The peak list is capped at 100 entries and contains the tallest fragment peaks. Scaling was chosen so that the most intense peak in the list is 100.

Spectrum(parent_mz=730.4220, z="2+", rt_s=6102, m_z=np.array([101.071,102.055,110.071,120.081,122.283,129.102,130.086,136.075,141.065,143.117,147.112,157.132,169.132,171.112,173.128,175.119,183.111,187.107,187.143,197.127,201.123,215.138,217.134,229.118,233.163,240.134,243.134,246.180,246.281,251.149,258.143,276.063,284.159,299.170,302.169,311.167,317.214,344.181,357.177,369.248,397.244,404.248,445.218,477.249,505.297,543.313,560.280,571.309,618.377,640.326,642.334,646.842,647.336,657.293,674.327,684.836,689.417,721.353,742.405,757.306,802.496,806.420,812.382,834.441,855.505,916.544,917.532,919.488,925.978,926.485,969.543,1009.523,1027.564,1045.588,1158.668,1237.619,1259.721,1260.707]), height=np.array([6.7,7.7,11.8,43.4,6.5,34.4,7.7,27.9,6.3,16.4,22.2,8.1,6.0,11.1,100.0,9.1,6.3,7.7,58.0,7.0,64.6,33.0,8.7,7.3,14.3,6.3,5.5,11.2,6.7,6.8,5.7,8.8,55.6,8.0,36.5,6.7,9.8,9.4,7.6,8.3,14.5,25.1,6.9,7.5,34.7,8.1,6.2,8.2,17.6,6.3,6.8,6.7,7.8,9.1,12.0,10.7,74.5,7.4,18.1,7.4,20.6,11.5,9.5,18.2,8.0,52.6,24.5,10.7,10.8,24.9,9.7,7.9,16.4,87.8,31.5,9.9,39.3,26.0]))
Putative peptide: SITIENIALTSAVK (very strong, 99%)
Mods: none
Molecular formula: C64H114N16O22
Theoretical neutral mass: 1458.8294 Da
Precursor mass error: +0.1 ppm
Intensity explained: 64%
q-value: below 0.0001
Source protein: tRNA pseudouridine synthase B (truB, A0ABN3ZD34)
Species: Bacillus atrophaeus
Precursor neutral mass: 1458.829 Da
Order not shown by the fragments: S1-I2
Ion assignments: immonium E at 102.055, y1-H2O at 129.102, y1-NH3 at 130.086, AV-CO internal at 143.117, y1 at 147.112, AV internal at 171.112, a2 at 173.128, b2-H2O at 183.111, IT-CO internal at 187.143, IT-H2O internal at 197.127, b2 at 201.123, IT internal at 215.138, SAV-H2O internal at 240.134, IE internal at 243.134, y2 at 246.180, SAV internal at 258.143, b3-H2O at 284.159, NIA internal at 299.170, b3 at 302.169, y3 at 317.214, TIE internal at 344.181, IEN internal at 357.177, b4-H2O at 397.244, y4 at 404.248, y5 at 505.297, y6 at 618.377, b6-H2O at 640.326, y7 at 689.417, y8 at 802.496, y9 at 916.544, y10 at 1045.588, y11 at 1158.668, y12 at 1259.721

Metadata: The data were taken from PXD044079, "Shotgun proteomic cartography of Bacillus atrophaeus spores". The biological material was derived from Bacillus atrophaeus ATCC 9372. Sample details: strain: ATCC 9372; material: spores; extract: SDS-PAGE single band, trypsin digest. The peptides result from digestion with trypsin. Acquisition was done on Q Exactive HF.